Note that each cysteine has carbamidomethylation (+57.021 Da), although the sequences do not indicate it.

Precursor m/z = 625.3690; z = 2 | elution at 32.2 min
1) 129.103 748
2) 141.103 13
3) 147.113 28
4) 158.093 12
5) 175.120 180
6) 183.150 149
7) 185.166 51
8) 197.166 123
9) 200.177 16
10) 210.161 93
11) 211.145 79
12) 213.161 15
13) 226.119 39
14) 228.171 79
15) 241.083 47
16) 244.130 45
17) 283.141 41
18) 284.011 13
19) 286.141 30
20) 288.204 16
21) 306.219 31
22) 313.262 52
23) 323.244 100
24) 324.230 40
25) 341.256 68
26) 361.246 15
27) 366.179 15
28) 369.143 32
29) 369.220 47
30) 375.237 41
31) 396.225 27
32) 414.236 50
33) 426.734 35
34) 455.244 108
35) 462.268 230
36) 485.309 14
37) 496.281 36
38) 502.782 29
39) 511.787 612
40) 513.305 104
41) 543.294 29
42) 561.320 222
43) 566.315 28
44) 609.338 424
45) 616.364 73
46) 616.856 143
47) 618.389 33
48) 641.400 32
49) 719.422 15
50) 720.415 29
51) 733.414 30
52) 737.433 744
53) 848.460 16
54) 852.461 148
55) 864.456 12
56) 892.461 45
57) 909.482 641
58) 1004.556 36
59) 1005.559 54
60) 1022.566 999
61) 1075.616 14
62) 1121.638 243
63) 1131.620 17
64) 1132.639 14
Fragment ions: 175.120 (y1), 288.204 (y2), 375.237 (y3), 462.268 (y4), 609.338 (y5), 737.433 (y6), 369.220 (y6++), 852.461 (y7), 426.734 (y7++), 909.482 (y8), 455.244 (y8++), 1022.566 (y9), 511.787 (y9++), 1121.638 (y10), 561.320 (y10++), 228.171 (b2), 341.256 (b3), 513.305 (b5), 641.400 (b6), 1075.616 (b10), 158.093 (y1-NH3), 719.422 (y6-H2O), 892.461 (y8-NH3), 1004.556 (y9-H2O), 502.782 (y9-H2O++), 210.161 (b2-H2O), 211.145 (b2-NH3), 323.244 (b3-H2O), 324.230 (b3-NH3), 496.281 (b5-NH3), 200.177 (a2), 313.262 (a3), 485.309 (a5), 616.364 (p-H2O++), 616.856 (p-NH3++), 185.166 (internal VL-CO), 213.161 (internal VL), 244.130 (internal DK), 286.141 (internal LGD), 414.236 (internal LGDK)
Peptide candidates: {"KVLGDKFSSLR": 0.99}
Chemical formula: C56H96N16O16 | Mass error: +3.5 ppm | Explained intensity: 79% | Protein match: Archaemetzincin-1 (AMZ1, Q400G9) | Residues: 465-475 | Organism: Homo sapiens | Residues the ladder does not order: none

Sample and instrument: The specimen is from Homo sapiens. Proteins were proteolysed with trypsin. These are HCD spectra.